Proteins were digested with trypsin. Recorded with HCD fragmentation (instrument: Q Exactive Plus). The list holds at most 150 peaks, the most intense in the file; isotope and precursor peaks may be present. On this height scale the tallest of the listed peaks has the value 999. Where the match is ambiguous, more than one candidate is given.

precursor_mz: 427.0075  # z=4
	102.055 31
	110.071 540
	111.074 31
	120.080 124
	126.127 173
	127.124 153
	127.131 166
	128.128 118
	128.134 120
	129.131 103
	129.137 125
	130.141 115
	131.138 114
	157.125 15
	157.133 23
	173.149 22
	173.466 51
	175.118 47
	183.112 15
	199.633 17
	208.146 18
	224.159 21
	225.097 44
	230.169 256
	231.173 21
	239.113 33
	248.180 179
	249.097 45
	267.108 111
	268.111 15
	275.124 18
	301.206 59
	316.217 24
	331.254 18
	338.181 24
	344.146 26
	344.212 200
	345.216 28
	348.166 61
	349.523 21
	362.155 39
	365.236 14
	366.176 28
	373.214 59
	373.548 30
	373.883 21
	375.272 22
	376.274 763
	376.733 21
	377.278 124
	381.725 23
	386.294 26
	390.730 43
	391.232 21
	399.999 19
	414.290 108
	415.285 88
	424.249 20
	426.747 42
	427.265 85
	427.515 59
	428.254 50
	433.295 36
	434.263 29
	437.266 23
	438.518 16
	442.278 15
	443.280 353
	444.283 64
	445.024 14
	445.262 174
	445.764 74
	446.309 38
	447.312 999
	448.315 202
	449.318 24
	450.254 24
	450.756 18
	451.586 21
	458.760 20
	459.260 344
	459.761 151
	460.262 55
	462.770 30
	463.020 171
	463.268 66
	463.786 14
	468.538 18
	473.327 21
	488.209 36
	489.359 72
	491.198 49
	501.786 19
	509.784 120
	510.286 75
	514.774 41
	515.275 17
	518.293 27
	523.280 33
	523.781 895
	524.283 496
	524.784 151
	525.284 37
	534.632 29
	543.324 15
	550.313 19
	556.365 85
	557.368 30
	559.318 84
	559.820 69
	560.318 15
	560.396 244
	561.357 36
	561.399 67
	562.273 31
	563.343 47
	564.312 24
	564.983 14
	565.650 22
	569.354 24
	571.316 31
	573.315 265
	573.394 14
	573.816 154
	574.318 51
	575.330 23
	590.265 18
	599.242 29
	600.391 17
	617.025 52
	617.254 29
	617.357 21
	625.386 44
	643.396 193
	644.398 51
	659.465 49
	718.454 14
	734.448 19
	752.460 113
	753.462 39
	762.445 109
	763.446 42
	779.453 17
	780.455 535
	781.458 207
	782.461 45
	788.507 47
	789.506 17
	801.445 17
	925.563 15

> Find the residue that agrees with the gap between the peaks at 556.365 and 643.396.
The separation is 87.031, consistent with serine (S) at residue mass 87.032.

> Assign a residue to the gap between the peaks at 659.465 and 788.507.
Difference 129.042, in line with glutamate (E) (residue mass 129.043).

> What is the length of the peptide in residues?
Length: 11 residues.

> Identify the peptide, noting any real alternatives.
[TMT6plex]-NVLSHHEVLAK[TMT6plex], probability 99%

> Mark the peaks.
* 102.055 = E immonium
* 110.071 = H immonium
* 111.074 = H immonium 13C
* 126.127 = tag reporter
* 127.124 = tag reporter
* 127.131 = tag reporter
* 128.128 = tag reporter
* 128.134 = tag reporter
* 129.131 = tag reporter
* 129.137 = tag reporter
* 130.141 = tag reporter
* 131.138 = tag reporter
* 224.159 = y2++
* 225.097 = int SH
* 230.169 = intact tag
* 231.173 = intact tag 13C
* 239.113 = int HE-CO
* 249.097 = int HE-H2O
* 267.108 = int HE
* 268.111 = int HE 13C
* 275.124 = int HH
* 316.217 = a1+
* 338.181 = int LSH
* 344.146 = int SHH-H2O
* 344.212 = b1+
* 345.216 = b1+ 13C
* 348.166 = int HEV-H2O
* 349.523 = b7+++
* 362.155 = int SHH
* 366.176 = int HEV
* 376.274 = y1+
* 377.278 = y1+ 13C
* 381.725 = b5-H2O++
* 390.730 = b5++
* 391.232 = b5++ 13C
* 415.285 = a2+
* 443.280 = b2+
* 444.283 = b2+ 13C
* 447.312 = y2+
* 448.315 = y2+ 13C
* 449.318 = y2+ 13C2
* 450.254 = b6-H2O++
* 450.756 = b6-H2O++ 13C
* 459.260 = b6++
* 459.761 = b6++ 13C
* 460.262 = b6++ 13C2
* 491.198 = int SHHE
* 514.774 = b7-H2O++
* 515.275 = b7-H2O++ 13C
* 523.781 = b7++
* 524.283 = b7++ 13C
* 524.784 = b7++ 13C2
* 525.284 = b7++ 13C3
* 556.365 = b3+
* 557.368 = b3+ 13C
* 560.396 = y3+
* 561.399 = y3+ 13C
* 564.312 = b8-H2O++
* 573.315 = b8++
* 573.816 = b8++ 13C
* 574.318 = b8++ 13C2
* 575.330 = y8++
* 625.386 = b4-H2O+
* 643.396 = b4+
* 644.398 = b4+ 13C
* 659.465 = y4+
* 752.460 = a5+
* 753.462 = a5+ 13C
* 762.445 = b5-H2O+
* 763.446 = b5-H2O+ 13C
* 780.455 = b5+
* 781.458 = b5+ 13C
* 782.461 = b5+ 13C2
* 788.507 = y5+
* 789.506 = y5+ 13C
* 925.563 = y6+

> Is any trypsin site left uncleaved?
No missed sites.